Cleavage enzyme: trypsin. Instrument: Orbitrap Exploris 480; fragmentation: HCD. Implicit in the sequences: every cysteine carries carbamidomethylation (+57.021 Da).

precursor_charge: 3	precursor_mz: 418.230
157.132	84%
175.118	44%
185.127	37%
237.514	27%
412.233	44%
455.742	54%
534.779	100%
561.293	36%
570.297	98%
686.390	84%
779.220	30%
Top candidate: LASASHQQALAR
Confidence: 99%
Lower-ranked matches: none found
Monoisotopic mass: 1251.6684 Da
Explained intensity: 84%
Cleavages seen: 5 of 11
Precursor neutral mass: 1251.668 Da
Explained peaks:
a2	157.132
y1	175.118
b2	185.127
y8(2+)	455.742
y10(2+)	534.779
y11-18(2+)	561.293
y11(2+)	570.297
y6	686.390